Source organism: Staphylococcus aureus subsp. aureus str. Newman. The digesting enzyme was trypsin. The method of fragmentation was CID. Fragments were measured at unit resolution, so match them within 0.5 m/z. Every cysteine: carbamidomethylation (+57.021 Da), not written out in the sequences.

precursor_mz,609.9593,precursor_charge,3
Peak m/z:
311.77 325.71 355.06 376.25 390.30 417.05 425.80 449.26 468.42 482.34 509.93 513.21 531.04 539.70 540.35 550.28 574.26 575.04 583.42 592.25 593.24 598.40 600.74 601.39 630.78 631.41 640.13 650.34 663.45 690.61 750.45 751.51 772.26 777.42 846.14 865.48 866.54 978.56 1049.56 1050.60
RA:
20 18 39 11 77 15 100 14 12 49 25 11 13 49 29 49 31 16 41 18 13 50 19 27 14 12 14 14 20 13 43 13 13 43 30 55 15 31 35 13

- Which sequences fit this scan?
  1. HFNNHEALDSLTYTR(+10.01) (prob. 99%)

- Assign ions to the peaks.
  y3 449.26, y4 550.28, y5 663.45, y6 750.45, y7 865.48, y8 978.56, y9 1049.56, y14++ 846.14, b4 513.21, b5 650.34, b5++ 325.71, b6++ 390.30, b7++ 425.80, b8++ 482.34, b9++ 539.70, b10++ 583.42, b11++ 640.13, b12++ 690.61, b10-H2O++ 574.26, b13++ or y13++ 772.26, y6 M+1 751.51, y7 M+1 866.54, y9 M+1 1050.60

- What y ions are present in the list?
  y3, y4, y5, y6, y7, y8, y9 and y14.

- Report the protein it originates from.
  3-isopropylmalate dehydrogenase (leuB, P65100), residues 145 to 159.

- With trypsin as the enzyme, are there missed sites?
  No site was missed.

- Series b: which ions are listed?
  b4, b5, b6, b7, b8, b9, b10, b11 and b12.